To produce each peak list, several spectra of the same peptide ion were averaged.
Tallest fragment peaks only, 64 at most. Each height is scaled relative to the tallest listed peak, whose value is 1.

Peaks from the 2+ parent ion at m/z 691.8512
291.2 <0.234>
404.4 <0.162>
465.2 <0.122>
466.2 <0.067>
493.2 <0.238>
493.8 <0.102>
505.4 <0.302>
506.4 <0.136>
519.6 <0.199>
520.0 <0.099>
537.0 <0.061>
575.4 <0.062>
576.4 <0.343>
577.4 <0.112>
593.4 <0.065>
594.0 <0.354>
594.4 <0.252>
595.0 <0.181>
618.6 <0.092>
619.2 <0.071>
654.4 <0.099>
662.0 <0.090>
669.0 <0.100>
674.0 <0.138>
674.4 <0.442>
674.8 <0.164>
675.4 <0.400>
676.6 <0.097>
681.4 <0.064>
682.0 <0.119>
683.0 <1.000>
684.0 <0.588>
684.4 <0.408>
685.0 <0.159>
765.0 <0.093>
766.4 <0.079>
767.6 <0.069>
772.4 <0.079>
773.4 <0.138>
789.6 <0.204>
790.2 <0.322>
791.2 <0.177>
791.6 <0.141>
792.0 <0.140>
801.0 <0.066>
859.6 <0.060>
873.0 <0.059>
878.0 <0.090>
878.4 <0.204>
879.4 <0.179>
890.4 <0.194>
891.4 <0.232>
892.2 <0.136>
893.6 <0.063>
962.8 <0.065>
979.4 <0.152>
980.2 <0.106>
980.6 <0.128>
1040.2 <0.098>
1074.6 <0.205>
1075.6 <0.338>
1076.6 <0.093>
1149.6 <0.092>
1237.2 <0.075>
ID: Q[-17.0265]SFFTNGLTLGSK
Estimated probability: 99%
PTMs: cyclisation to pyroglutamate on Q1
Formula: C63H95N15O20
Bonds covered: 9 of 12
Order taken from the database: Q1-F3, S12-K13
Peak assignments:
* 291.2 = y3
* 404.4 = y4
* 505.4 = y5
* 618.6 = y6
* 675.4 = y7
* 789.6 = y8
* 890.4 = y9
* 519.6 = y10²⁺
* 493.2 = b4
* 594.0 = b5
* 878.4 = b8
* 979.4 = b9
* 1149.6 = b11
* 772.4 = y8-NH3
* 576.4 = b5-H2O
* 1074.6 = b10-H2O
* 1075.6 = b10-NH3
* 465.2 = a4
* 683.0 = precursor-H2O²⁺
* 506.4 = y5+i
* 577.4 = b5-H2O+i
* 676.6 = y7+i
* 1076.6 = b10-NH3+i

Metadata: Species: Danio rerio. Ions fragmented via CID. Fragment masses are of low resolution, good to about 0.5 m/z.